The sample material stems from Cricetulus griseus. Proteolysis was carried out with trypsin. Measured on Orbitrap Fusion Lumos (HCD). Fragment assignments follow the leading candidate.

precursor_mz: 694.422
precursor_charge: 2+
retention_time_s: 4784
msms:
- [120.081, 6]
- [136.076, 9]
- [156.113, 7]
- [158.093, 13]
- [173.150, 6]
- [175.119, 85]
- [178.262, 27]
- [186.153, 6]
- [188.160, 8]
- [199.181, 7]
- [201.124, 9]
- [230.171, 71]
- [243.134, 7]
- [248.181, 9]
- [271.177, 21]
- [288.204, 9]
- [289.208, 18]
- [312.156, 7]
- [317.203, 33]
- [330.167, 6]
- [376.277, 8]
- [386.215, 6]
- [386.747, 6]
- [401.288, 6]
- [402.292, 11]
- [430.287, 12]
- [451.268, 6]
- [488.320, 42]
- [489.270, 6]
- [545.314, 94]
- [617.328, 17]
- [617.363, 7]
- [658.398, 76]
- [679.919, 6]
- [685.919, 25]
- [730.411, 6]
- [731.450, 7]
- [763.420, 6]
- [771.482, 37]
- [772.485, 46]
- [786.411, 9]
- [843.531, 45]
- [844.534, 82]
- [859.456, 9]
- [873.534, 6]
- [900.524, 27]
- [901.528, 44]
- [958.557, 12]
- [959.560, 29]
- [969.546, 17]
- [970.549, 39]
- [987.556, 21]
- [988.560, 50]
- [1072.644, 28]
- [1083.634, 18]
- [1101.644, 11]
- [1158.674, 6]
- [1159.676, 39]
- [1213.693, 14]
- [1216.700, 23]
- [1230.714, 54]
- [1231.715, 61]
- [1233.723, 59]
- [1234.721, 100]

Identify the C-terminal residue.
R, that is, arginine.

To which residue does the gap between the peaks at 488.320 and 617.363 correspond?
The residue matching the gap of 129.043 is glutamate (E), residue mass 129.043.

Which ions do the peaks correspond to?
175.119 [y1 +R], 288.204 [y2 +L], 401.288 [y3 +L], 488.320 [y4 +S], 617.363 [y5 +E], 843.531 [y7 +LI], 958.557 [y8 +D], 317.203 [b1 +(tmt)-S], 430.287 [b2 +L], 545.314 [b3 +D], 658.398 [b4 +L], 771.482 [b5 +I], 900.524 [b6 +E], 987.556 [b7 +S], 158.093 [y1-NH3], 271.177 [y2-NH3], 969.546 [b7-H2O], 289.208 [a1], 402.292 [a2], 959.560 [a7], 312.156 [int. IES-H2O], 330.167 [int. IES], 230.171 [tag ion]

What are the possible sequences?
(tmt)-SLDLIESLLR [99%]

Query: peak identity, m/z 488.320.
For m/z 488.320, the assignment is y4: the last 4 residues (SLLR), charge 1+.

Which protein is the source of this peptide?
CCR4-NOT transcription complex subunit 1 isoform 1 (H671_3g9300, A0A061I9G1), residues 450 to 459; it is shared, with other genes numbering 2.

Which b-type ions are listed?
b1, b2, b3, b4, b5, b6 and b7.

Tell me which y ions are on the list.
y1, y2, y3, y4, y5, y7 and y8.